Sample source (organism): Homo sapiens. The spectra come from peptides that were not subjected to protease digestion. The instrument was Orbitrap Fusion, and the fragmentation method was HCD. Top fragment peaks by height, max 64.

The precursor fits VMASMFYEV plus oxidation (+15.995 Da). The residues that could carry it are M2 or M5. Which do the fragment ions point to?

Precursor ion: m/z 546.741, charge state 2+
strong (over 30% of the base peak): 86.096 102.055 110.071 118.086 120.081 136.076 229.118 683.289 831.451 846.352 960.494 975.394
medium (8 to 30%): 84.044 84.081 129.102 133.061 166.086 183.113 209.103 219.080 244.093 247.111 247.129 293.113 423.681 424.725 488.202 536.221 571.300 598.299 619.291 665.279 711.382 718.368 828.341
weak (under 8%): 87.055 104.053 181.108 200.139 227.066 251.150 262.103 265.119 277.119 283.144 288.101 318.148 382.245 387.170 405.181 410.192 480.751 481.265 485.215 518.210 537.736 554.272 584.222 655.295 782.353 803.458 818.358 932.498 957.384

The peptide is VM(ox)ASMFYEV, with the modification on M2. The evidence from b_2 at 247.111, b_3 at 318.148 and b_4 at 405.181 fits M2 and not M5.

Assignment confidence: very high
Marked peaks:
y_1	118.09
y_2	247.13
y_3	410.19
b_2	247.11
b_3	318.15
b_4	405.18
b_5	536.22
b_6	683.29
b_7	846.35
b_8	975.39
y_2-H2O	229.12
b_2-CH4SO	183.11
b_4-H2O	387.17
b_5-H2O	518.21
b_6-CH4SO	619.29
b_6-H2O	665.28
b_7-CH4SO	782.35
b_7-H2O	828.34
b_8-H2O	957.38
a_6	655.30
a_7	818.36
parent-H2O++	537.74
M(ox)A internal	219.08
YE-CO internal	265.12
YE internal	293.11
immonium E-H2O	84.04
immonium E	102.06
immonium M	104.05
immonium F	120.08
immonium Y	136.08
Looks chimeric with: HAFEIIHLL/2 at m/z 546.81, with b_2 209.10, y_3 382.25, b_4 485.22, b_5 598.30, b_6 711.38